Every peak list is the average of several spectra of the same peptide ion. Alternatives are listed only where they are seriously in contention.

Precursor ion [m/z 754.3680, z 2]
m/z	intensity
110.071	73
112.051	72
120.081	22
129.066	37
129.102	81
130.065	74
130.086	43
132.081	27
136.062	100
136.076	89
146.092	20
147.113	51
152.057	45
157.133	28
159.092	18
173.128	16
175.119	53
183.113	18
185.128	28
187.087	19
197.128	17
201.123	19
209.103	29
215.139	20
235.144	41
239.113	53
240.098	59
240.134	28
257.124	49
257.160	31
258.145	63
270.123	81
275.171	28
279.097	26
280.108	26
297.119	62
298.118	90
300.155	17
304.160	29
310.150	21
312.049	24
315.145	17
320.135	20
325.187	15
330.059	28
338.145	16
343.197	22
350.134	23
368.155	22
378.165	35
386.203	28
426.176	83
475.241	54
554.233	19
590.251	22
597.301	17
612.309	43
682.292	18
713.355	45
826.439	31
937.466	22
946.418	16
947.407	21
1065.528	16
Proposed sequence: Q(pyro)WQQQLTHAEQK
Estimated probability: 0.99
Other possibilities: none found
Modified residues: cyclisation to pyroglutamate on Q1
Chemical formula: C66H98N20O21
Theoretical neutral mass: 1506.7215 Da
Intensity explained: 42%
Cleavages seen: 8 of 11
From protein: Nuclease SbcCD subunit C (sbcC, P13458)
Residues: 384-395
Interpreted peaks:
b2	298.118
b3	426.176
y1-H2O	129.102
a2	270.123
Imm-H	110.071
y2-NH3	258.145
y1	147.113
y6	713.355
y1-NH3	130.086
y5	612.309
y7	826.439
y2-H2O	257.160
y2	275.171
y3-H2O	386.203
b2-H2O	280.108
int(QLT)	343.197
y8-NH3	937.466
int(THA)	310.150
int(HAE-H2O)	320.135
b4	554.233
b5	682.292
Imm-W	159.092
y10-NH3++	597.301
y9-NH3	1065.528
int(HAE)	338.145
int(QLT-H2O)	325.187

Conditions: The sample derives from Escherichia coli. Fragmentation = HCD.